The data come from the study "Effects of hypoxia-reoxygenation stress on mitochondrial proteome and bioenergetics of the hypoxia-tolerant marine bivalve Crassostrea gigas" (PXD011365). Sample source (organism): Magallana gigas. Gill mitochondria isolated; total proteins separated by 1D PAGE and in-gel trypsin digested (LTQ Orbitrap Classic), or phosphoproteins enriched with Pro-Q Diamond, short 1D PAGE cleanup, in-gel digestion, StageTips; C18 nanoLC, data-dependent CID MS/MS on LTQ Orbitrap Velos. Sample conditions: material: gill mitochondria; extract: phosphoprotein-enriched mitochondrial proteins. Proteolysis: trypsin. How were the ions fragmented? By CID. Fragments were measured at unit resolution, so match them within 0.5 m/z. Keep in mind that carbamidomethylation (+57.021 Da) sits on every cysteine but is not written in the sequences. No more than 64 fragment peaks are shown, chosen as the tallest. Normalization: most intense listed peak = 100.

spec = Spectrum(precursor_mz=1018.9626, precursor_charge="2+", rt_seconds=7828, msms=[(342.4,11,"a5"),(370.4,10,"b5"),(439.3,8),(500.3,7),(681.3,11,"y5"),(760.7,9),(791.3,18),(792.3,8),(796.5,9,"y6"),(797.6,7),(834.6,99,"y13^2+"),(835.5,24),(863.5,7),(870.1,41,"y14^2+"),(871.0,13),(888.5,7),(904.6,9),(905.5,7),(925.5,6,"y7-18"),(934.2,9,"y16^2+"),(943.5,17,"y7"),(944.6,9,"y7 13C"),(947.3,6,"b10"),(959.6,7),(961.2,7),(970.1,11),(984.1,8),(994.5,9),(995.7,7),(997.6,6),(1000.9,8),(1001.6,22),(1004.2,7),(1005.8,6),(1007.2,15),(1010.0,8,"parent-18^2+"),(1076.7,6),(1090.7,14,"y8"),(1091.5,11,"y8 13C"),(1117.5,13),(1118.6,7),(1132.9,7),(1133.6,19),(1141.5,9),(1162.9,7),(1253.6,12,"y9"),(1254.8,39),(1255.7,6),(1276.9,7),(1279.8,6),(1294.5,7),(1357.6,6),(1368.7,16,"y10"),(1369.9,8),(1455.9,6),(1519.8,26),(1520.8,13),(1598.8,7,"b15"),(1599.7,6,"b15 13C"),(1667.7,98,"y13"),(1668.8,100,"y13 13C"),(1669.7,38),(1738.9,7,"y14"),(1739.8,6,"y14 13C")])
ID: LGGAAPSDDYFFDEIYEK, probability 99%
Modifications: none
Calculated monoisotopic mass: 2035.9051 Da
Share of listed intensity explained: 52%
Bond coverage: 10 of 17
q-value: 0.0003
Taxon: Magallana gigas